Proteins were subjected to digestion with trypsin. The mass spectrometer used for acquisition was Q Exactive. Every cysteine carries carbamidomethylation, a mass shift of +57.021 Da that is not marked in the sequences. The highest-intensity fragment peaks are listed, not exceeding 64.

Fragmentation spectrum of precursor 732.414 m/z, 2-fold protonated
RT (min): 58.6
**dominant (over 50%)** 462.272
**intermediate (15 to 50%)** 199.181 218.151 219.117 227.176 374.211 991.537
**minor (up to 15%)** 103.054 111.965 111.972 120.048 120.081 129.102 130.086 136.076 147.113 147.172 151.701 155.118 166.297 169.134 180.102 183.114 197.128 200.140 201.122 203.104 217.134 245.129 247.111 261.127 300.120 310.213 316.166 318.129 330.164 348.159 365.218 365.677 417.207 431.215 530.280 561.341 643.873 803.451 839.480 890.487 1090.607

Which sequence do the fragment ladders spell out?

Precursor neutral mass is 1462.813 Da (m/z 732.414, charge state 2+).

Beginning at water plus a proton (19.018), read the y ions from the C-terminus:
y1 147.113: +128.095 = K
y2 218.151: +71.038 = A
y3 365.218: +147.067 = F
y4 462.272: +97.054 = P
y5 561.341: +99.069 = V
y7 803.451: +242.110 = a gap, perhaps E + L/I, or N + Q
y8 890.487: +87.036 = S
y9 991.537: +101.050 = T
y10 1090.607: +99.070 = V
Interval from the last y ion to the full peptide (MH+): 373.21 = an unassigned stretch

Start at 1.007 (a proton) and follow the b series from the N-terminus:
b2 227.176: +226.169 = tentatively L/I + L/I
b3 374.211: +147.035 = M(+15.99)

These steps get as far as <226.169>M[+15.9949]VTS<242.110>VPFAK, leaving the gaps open.

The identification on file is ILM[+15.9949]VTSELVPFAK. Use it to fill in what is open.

226.169 = IL (calculated 226.168)
242.110 = EL (calculated 242.127)
Peptide mass: 1462.811 Da (calculated).

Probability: 0.99
Annotation:
462.272 y4
199.181 a2
374.211 b3
219.117 internal M[+15.9949]V-CO
991.537 y9
218.151 y2
227.176 b2
316.166 internal PFA
217.134 internal PF-CO
245.129 internal PF
120.081 imm F
261.127 internal LM[+15.9949]
247.111 internal M[+15.9949]V
129.102 y1-H2O
365.218 y3
147.113 y1
431.215 internal TSEL
130.086 y1-NH3
561.341 y5
1090.607 y10
890.487 y8
803.451 y7
201.122 y2-NH3
348.159 internal M[+15.9949]VT
330.164 internal SEL
197.128 internal VP
300.120 internal TSE-H2O
169.134 internal VP-CO
200.140 y2-H2O
318.129 internal TSE
310.213 b3-CH4SO